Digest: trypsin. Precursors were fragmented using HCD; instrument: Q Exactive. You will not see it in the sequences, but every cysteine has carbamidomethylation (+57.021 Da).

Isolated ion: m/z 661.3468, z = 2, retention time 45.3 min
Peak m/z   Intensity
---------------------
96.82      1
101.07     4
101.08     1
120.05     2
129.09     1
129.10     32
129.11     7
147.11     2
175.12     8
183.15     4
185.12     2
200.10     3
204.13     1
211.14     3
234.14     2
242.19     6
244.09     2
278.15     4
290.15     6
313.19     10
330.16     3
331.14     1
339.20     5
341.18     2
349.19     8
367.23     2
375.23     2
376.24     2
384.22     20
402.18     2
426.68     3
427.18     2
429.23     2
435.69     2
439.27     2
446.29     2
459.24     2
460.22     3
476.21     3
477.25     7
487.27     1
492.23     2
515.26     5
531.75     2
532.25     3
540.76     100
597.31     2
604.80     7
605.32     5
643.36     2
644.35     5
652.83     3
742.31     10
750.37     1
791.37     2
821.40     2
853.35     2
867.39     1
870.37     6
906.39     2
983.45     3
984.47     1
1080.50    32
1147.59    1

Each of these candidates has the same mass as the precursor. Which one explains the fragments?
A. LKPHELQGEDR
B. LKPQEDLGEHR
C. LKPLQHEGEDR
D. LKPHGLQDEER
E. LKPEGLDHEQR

C fits best.

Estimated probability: 99%
Fragment ions:
242.19 → b2
290.15 → y2
339.20 → int(PLQ)
426.68 → y7-H2O++
427.18 → y7-NH3++
435.69 → y7++
476.21 → y4
492.23 → y8++
531.75 → y9-H2O++
532.25 → y9-NH3++
540.76 → y9++
604.80 → y10++
652.83 → precursor-NH3++
742.31 → y6
853.35 → y7-NH3
870.37 → y7
983.45 → y8
1080.50 → y9